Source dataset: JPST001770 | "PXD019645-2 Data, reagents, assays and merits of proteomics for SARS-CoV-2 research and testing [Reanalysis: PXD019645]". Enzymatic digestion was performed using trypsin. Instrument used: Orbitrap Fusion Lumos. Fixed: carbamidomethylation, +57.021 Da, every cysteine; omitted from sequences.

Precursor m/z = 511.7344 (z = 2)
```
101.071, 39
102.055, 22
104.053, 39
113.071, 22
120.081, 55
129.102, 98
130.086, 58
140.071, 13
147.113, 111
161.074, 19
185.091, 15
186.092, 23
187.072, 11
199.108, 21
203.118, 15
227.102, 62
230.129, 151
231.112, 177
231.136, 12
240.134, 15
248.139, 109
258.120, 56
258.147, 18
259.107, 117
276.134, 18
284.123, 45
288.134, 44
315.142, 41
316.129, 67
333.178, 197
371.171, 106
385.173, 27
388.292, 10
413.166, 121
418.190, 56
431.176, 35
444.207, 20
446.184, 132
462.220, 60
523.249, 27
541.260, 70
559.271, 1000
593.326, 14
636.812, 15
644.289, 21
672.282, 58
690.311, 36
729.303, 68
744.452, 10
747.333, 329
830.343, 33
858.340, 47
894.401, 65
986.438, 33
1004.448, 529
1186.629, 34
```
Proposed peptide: QFGMPEGEK
Probability correct: 99%
Monoisotopic mass: 1021.4539 Da | Matched intensity: 69% | Cleavages seen: 7 of 8 | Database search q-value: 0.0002 | Residues whose order the peaks leave open: G7-E8
What each peak is: 147.11 is y1 | 333.18 is y3 | 462.22 is y4 | 559.27 is y5 | 690.31 is y6 | 747.33 is y7 | 894.40 is y8 | 276.13 is b2 | 129.10 is y1-H2O | 130.09 is y1-NH3 | 258.15 is y2-H2O | 444.21 is y4-H2O | 541.26 is y5-H2O | 258.12 is b2-H2O | 259.11 is b2-NH3 | 315.14 is b3-H2O | 316.13 is b3-NH3 | 446.18 is b4-H2O | 672.28 is b6-H2O | 729.30 is b7-H2O | 858.34 is b8-H2O | 101.07 is a1 | 248.14 is a2 | 187.07 is internal EG | 199.11 is internal PE-CO | 227.10 is internal PE | 284.12 is internal PEG | 413.17 is internal PEGE | 102.06 is immonium E | 104.05 is immonium M | 120.08 is immonium F